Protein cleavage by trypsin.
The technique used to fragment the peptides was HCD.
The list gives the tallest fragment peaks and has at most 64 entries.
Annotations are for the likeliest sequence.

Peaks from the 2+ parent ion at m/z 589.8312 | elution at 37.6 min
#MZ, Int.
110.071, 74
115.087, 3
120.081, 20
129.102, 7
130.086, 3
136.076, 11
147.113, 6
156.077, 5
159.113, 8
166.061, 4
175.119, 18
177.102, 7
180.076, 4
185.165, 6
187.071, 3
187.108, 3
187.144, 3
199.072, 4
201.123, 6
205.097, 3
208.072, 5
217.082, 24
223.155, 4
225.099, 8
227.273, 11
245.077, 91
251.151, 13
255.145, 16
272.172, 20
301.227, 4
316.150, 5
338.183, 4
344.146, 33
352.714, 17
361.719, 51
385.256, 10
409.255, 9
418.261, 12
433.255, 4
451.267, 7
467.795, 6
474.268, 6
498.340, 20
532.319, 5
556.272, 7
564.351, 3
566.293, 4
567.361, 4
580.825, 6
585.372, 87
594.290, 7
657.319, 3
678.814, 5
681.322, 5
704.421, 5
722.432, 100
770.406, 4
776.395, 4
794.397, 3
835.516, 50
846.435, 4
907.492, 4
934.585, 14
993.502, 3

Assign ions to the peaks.
175.119 is y_1 | 272.172 is y_2 | 385.256 is y_3 | 498.340 is y_4 | 585.372 is y_5 | 722.432 is y_6 | 361.719 is y_6++ | 835.516 is y_7 | 418.261 is y_7++ | 934.585 is y_8 | 467.795 is y_8++ | 532.319 is y_9++ | 245.077 is b_2 | 344.146 is b_3 | 594.290 is b_5 | 681.322 is b_6 | 907.492 is b_8 | 255.145 is y_2-NH3 | 567.361 is y_5-H2O | 704.421 is y_6-H2O | 352.714 is y_6-H2O++ | 409.255 is y_7-H2O++ | 776.395 is b_7-H2O | 217.082 is a_2 | 316.150 is a_3 | 566.293 is a_5 | 580.825 is p-H2O++ | 201.123 is internal SL | 223.155 is internal LH-CO | 225.099 is internal HS | 251.151 is internal LH | 338.183 is internal LHS | 451.267 is internal LHSL | 110.071 is imm. H

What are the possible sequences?
1. DEVLHSLLPR [confident]

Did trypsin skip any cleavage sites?
Zero missed sites.

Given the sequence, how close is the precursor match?
We calculate m/z 589.8300, so the error is +2.0 ppm.

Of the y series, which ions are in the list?
y1, y2, y3, y4, y5, y6, y7, y8 and y9.

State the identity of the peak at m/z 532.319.
The ion y_9++ accounts for m/z 532.319: the last 9 residues (EVLHSLLPR), charge 2+.